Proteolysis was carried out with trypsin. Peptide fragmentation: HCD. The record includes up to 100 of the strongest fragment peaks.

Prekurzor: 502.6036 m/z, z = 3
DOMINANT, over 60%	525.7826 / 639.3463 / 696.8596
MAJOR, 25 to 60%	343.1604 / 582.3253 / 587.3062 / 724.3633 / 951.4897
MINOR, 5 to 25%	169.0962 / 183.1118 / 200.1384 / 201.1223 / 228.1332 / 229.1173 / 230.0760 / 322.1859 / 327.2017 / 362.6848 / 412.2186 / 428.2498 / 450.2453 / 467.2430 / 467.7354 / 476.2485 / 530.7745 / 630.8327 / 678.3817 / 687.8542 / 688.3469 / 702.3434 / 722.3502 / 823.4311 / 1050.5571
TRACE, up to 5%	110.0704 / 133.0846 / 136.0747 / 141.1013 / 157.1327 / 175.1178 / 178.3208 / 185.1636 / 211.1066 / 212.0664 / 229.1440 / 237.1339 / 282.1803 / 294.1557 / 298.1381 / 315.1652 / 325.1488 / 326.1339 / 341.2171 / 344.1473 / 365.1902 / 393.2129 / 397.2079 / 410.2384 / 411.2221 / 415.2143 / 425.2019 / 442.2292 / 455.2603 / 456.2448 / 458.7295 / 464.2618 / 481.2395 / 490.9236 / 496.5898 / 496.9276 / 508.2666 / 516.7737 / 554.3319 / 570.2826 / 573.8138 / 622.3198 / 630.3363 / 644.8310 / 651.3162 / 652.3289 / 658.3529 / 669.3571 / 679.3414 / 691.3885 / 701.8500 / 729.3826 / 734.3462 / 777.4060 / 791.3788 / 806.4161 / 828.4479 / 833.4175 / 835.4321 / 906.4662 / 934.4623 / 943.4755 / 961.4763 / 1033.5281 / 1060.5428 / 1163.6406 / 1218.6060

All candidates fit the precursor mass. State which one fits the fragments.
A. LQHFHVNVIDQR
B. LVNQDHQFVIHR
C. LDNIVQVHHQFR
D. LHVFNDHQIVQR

Candidate C, LDNIVQVHHQFR. The counts of b and y ions that match are 2 for A, 5 for B, 20 for C and 2 for D.

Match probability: 99%
Ions assigned: H immonium 110.07 | y1 175.12 | internal-NI-CO 200.14 | a2 201.12 | b2-H2O 211.11 | internal-NI 228.13 | b2 229.12 | internal-DN 230.08 | internal-VH 237.13 | y4 2+ 294.16 | a3 315.17 | y2 322.19 | b3-H2O 325.15 | b3-NH3 326.13 | internal-NIV 327.20 | internal-IVQ 341.22 | b3 343.16 | y5 2+ 362.68 | internal-QVH 365.19 | y6 2+ 412.22 | a4 428.25 | internal-DNIV 442.23 | y3 450.25 | internal-NIVQ 455.26 | b4 456.24 | internal-VQVH 464.26 | y7-NH3 2+ 467.74 | y7 2+ 476.25 | precursor-NH3 3+ 496.93 | y8 2+ 525.78 | y4-NH3 570.28 | y9-NH3 2+ 573.81 | y9 2+ 582.33 | y4 587.31 | y10-NH3 2+ 630.83 | y10 2+ 639.35 | y11-H2O 2+ 687.85 | y11-NH3 2+ 688.35 | y11 2+ 696.86 | y5 724.36 | y6 823.43 | y7-NH3 934.46 | y7 951.49 | y8-NH3 1033.53 | y8 1050.56 | y9 1163.64